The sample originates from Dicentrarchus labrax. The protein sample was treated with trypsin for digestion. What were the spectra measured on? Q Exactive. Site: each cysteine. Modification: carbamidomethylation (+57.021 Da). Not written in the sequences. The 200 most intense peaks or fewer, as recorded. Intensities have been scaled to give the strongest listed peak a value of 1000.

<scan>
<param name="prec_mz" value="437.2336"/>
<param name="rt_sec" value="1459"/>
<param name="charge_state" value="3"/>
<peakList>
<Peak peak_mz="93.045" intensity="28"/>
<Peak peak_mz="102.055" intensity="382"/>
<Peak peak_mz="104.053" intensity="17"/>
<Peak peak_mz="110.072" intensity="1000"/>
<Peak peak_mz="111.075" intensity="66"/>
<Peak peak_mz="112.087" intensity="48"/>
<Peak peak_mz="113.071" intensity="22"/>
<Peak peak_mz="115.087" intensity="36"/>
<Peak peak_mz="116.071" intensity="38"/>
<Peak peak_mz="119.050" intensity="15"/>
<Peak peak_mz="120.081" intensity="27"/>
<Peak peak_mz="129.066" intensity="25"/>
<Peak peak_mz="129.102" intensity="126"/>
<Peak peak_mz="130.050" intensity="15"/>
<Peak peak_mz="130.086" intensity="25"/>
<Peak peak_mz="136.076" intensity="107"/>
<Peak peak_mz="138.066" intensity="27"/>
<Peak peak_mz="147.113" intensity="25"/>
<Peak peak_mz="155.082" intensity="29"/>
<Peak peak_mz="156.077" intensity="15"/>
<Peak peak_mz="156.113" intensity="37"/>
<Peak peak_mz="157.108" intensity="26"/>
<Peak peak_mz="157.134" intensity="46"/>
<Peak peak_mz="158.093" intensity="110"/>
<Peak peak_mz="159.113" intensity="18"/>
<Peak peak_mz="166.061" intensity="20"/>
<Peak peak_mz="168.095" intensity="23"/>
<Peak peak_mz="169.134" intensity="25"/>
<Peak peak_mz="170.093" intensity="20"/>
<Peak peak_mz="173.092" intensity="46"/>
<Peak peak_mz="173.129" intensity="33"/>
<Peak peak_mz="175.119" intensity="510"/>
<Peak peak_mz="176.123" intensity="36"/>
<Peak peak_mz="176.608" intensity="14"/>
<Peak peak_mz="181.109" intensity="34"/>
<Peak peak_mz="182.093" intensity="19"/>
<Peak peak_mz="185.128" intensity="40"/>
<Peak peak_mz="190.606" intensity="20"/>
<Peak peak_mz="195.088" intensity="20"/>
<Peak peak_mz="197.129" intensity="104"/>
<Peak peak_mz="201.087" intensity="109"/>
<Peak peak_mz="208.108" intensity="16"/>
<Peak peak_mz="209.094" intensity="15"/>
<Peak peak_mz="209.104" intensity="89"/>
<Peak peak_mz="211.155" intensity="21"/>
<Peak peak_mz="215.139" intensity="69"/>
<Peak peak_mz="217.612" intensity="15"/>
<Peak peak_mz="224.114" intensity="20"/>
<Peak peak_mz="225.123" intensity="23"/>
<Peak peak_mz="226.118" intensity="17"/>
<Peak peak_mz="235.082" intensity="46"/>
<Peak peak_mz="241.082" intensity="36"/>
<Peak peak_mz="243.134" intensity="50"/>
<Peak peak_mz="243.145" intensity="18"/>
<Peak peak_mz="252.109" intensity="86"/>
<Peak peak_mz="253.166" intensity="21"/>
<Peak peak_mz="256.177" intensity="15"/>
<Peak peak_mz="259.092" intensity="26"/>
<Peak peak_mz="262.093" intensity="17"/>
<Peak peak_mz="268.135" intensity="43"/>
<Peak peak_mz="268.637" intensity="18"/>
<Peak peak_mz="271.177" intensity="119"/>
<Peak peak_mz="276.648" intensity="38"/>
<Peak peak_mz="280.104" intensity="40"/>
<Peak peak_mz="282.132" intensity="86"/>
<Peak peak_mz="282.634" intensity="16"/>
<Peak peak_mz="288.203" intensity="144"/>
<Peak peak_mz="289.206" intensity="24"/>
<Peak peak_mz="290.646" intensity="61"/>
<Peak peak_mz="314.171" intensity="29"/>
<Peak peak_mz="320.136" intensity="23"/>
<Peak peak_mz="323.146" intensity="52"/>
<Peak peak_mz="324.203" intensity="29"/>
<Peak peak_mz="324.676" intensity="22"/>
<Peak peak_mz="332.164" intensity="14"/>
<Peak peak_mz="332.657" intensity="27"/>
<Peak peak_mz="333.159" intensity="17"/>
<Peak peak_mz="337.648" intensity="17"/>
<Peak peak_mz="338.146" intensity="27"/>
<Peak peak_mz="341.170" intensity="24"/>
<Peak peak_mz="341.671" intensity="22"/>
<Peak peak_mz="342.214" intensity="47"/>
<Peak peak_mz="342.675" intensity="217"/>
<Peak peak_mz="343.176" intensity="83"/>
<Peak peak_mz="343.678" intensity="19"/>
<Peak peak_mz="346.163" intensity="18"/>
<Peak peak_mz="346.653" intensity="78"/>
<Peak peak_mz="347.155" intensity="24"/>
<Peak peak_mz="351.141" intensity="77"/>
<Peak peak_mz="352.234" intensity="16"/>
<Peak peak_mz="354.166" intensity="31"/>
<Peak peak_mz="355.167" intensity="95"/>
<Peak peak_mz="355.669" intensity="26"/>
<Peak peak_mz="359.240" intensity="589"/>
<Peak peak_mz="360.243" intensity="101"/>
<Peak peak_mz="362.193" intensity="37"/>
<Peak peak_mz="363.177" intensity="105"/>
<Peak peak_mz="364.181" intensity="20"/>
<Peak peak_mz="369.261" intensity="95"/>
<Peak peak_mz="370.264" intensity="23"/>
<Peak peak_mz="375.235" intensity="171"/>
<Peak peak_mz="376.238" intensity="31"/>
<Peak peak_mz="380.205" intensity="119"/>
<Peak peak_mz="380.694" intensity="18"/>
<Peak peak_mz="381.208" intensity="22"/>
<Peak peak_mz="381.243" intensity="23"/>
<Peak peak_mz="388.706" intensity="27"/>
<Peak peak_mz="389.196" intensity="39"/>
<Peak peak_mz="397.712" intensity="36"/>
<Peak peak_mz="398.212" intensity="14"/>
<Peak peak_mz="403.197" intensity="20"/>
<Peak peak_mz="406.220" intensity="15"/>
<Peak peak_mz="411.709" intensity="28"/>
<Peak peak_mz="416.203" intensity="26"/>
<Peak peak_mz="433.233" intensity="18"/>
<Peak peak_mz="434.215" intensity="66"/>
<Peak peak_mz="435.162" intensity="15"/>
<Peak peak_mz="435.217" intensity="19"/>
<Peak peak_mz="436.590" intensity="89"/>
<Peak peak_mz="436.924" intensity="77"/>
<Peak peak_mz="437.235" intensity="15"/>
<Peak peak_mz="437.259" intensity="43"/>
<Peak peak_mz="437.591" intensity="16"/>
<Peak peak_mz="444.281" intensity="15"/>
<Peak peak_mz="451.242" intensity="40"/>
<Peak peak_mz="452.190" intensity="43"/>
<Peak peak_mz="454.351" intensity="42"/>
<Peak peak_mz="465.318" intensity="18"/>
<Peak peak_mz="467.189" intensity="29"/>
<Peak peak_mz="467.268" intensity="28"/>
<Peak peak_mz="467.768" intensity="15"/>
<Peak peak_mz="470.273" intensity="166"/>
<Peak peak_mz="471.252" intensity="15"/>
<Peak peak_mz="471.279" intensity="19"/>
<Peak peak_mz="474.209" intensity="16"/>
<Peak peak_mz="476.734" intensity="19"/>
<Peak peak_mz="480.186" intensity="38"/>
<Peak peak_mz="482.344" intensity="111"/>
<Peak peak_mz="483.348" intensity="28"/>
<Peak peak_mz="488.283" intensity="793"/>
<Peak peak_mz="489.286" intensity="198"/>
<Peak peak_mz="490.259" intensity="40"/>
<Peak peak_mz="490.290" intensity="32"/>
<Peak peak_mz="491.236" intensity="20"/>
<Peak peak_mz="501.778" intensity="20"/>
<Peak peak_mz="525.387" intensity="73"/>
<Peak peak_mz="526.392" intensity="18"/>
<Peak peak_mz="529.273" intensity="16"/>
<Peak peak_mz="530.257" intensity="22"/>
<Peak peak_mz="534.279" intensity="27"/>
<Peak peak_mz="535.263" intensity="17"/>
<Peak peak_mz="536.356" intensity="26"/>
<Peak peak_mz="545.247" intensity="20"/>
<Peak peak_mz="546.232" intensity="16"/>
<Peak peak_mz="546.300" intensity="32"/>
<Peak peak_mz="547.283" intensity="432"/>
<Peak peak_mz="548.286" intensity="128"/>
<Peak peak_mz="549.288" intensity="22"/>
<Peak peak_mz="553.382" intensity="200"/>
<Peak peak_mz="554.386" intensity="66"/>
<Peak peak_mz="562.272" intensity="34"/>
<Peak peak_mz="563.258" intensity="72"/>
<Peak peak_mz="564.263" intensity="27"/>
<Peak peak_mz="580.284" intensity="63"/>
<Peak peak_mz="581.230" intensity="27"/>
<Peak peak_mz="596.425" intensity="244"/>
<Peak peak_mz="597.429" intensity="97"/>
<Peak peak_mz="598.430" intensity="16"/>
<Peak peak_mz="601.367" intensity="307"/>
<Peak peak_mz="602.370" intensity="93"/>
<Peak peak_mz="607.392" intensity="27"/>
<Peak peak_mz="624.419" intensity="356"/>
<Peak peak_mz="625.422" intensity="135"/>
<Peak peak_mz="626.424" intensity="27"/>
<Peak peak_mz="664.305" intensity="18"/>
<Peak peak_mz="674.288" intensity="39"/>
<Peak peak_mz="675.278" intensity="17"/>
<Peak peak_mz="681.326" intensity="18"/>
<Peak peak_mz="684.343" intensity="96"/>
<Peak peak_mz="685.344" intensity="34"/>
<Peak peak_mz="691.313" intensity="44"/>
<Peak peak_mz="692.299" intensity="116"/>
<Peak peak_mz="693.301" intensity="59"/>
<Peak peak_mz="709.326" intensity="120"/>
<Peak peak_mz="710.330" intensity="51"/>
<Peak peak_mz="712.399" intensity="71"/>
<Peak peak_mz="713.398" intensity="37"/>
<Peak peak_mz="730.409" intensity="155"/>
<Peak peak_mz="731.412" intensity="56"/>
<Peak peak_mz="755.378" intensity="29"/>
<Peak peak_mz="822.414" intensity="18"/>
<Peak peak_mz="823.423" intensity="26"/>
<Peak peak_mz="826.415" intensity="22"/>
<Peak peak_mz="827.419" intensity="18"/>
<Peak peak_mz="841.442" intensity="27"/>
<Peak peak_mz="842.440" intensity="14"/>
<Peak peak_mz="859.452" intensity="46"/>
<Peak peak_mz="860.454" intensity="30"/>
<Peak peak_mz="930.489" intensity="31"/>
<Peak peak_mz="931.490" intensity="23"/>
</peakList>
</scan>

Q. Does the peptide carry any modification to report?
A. The answer is no.

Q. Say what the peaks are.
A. 175.119 (y1 +R), 288.203 (y2 +L), 359.240 (y3 +A), 488.283 (y4 +E), 601.367 (y5 +L), 730.409 (y6 +E), 859.452 (y7 +E), 930.489 (y8 +A), 534.279 (y9^2 +H), 243.145 (b2 +KN), 380.205 (b3 +H), 190.606 (b3^2), 451.242 (b4 +A), 580.284 (b5 +E), 290.646 (b5^2), 709.326 (b6 +E), 355.167 (b6^2), 822.414 (b7 +L), 411.709 (b7^2), 157.108 (y1-H2O), 158.093 (y1-NH3), 271.177 (y2-NH3), 342.214 (y3-NH3), 470.273 (y4-H2O), 471.252 (y4-NH3), 712.399 (y6-H2O), 841.442 (y7-H2O), 226.118 (b2-NH3), 113.071 (b2-H2O^2), 362.193 (b3-H2O), 363.177 (b3-NH3), 182.093 (b3-NH3^2), 433.233 (b4-H2O), 434.215 (b4-NH3), 217.612 (b4-NH3^2), 562.272 (b5-H2O), 563.258 (b5-NH3), 282.132 (b5-NH3^2), 691.313 (b6-H2O), 692.299 (b6-NH3), 346.163 (b6-H2O^2), 346.653 (b6-NH3^2), 403.197 (b7-NH3^2), 437.235 (precursor^3), 157.134 (internal AL-CO), 173.092 (internal AE-CO), 181.109 (internal HA-CO), 185.128 (internal AL), 201.087 (internal AE), 209.104 (internal HA), 215.139 (internal EL-CO), 224.114 (internal NH-CO), 225.123 (internal EL-H2O), 241.082 (internal EE-H2O), 243.134 (internal EL), 252.109 (internal NH), 259.092 (internal EE), 314.171 (internal LEA), 320.136 (internal HAE-H2O), 323.146 (internal NHA), 338.146 (internal HAE), 452.190 (internal NHAE), 467.189 (internal HAEE), 102.055 (imm E), 110.072 (imm H), 112.087 (imm R-NH3), 111.075 (imm H+i), 176.123 (y1+i), 282.634 (b5-NH3^2+i), 289.206 (y2+i), 347.155 (b6-NH3^2+i), 355.669 (b6^2+i), 360.243 (y3+i), 364.181 (b3-NH3+i), 381.208 (b3+i), 435.217 (b4-NH3+i), 471.279 (y4-H2O+i), 489.286 (y4+i), 490.290 (y4+2i), 564.263 (b5-NH3+i), 602.370 (y5+i), 693.301 (b6-NH3+i), 710.330 (b6+i), 713.398 (y6-H2O+i), 731.412 (y6+i), 842.440 (y7-H2O+i), 860.454 (y7+i), 931.490 (y8+i)

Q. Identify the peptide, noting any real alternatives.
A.
- KNHAEELEALR (prob. 0.99)